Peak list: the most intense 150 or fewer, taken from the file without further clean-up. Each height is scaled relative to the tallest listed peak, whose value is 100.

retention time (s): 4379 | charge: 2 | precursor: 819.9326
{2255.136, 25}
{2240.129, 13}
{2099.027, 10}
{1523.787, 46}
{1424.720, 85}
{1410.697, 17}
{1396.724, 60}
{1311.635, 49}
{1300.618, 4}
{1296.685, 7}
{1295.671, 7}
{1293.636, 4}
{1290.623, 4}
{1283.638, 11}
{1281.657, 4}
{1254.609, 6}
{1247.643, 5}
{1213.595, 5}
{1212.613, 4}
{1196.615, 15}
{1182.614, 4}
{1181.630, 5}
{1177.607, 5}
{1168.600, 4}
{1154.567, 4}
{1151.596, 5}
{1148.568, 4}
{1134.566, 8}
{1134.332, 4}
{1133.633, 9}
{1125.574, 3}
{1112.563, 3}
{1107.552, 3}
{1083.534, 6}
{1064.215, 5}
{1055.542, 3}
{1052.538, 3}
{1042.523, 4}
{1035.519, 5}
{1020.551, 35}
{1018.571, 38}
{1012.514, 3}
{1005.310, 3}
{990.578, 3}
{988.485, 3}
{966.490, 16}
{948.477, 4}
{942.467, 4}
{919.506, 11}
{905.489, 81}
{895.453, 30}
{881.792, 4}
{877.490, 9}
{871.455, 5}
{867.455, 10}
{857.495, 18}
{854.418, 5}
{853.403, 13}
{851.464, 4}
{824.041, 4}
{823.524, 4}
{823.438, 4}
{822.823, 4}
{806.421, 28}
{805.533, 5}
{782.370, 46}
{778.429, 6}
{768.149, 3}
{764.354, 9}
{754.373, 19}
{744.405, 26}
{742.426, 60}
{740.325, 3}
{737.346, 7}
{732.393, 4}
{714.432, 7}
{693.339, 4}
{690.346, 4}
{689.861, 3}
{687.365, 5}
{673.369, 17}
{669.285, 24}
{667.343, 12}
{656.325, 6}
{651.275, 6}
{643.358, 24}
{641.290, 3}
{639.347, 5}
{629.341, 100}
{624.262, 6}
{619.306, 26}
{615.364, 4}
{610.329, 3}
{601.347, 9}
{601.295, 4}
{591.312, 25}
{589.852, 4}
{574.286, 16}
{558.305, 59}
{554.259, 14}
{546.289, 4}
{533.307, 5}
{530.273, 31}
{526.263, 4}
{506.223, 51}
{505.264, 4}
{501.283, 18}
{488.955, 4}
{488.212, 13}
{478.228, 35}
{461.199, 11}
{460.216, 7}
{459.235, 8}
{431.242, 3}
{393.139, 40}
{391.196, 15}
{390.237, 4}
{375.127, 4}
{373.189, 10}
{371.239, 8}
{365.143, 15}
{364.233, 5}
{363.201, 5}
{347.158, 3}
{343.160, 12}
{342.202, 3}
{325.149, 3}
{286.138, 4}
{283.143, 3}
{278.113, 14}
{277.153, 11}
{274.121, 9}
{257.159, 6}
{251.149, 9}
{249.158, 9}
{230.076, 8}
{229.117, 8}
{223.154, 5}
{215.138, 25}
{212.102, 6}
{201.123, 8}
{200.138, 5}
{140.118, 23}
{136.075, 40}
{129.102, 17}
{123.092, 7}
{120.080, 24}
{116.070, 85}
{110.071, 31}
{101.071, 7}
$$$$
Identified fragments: 116.07 y1, 215.14 y2, 673.37 y7, 744.41 y8, 857.50 y9, 1020.55 y10, 1133.63 y11, 229.12 b2, 286.14 b3, 343.16 b4, 506.22 b5, 619.31 b6, 782.37 b7, 895.45 b8, 966.49 b9, 1151.60 b11, 1254.61 b12, 1311.64 b13, 656.33 b13^2+, 1424.72 b14, 1523.79 b15, 325.15 b4-H2O, 488.21 b5-H2O, 601.30 b6-H2O, 764.35 b7-H2O, 948.48 b9-H2O, 1293.64 b13-H2O, 201.12 a2, 478.23 a5, 591.31 a6, 754.37 a7, 867.46 a8, 1283.64 a13, 1396.72 a14, 230.08 int DGG, 257.16 int AGK, 274.12 int CGL, 278.11 int GGY, 373.19 int CGLV, 390.24 int LYI, 391.20 int GGYL, 393.14 int DGGY, 136.08 imm Y
Leading candidate: LDGGYLYIAGKCGLVP [0.99]
Error: +1.2 ppm | Cleavages seen: 13 of 15 | Organism: Bos taurus | Precursor neutral mass: 1637.851 Da

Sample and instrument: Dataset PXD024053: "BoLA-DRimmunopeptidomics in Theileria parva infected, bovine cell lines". This sample is of Bos taurus origin. The peptides under study were measured in the absence of a protease digestion step.